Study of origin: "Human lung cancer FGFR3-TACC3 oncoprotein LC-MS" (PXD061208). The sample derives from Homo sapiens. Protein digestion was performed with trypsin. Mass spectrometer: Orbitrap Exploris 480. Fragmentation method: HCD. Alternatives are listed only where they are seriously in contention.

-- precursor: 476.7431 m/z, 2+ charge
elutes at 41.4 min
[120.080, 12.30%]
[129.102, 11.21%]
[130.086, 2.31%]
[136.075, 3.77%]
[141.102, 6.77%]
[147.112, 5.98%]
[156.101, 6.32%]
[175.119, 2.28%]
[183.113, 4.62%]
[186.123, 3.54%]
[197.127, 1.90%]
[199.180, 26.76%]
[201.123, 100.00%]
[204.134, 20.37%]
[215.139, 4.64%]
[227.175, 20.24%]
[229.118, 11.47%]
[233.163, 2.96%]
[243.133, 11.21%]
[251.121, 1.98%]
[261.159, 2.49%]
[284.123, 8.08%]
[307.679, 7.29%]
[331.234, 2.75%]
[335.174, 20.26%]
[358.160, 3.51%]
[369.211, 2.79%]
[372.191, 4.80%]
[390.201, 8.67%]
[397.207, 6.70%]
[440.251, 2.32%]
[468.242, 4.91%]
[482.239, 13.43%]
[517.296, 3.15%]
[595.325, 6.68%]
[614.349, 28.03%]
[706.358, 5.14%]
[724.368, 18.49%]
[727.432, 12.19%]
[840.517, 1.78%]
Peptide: DIELFMGK
Assignment confidence: near certain, 99%
Could also be: none
Mods: none
Elemental formula: C43H69N9O13S
Error: -2.0 ppm
Matched intensity: 64%
Backbone bonds with an ion: 6 of 7
Protein: Epidermal growth factor receptor kinase substrate 8-like protein 3 (EPS8L3, Q8TE67)
Organism: Homo sapiens
Order taken from the database: D1-I2
What each peak is: y1 +K (147.112); y2 +G (204.134); y3 +M (335.174); y4 +F (482.239); y5 +L (595.325); y6 +E (724.368); b2 +DI (229.118); b3 +E (358.160); y1-H2O (129.102); y1-NH3 (130.086); y2-H2O (186.123); y6-H2O (706.358); a2 (201.123); int(IE-CO) (215.139); int(LF-CO) (233.163); int(IE) (243.133); int(LF) (261.159); int(ELF-H2O) (372.191); int(ELF) (390.201); imm(F) (120.080)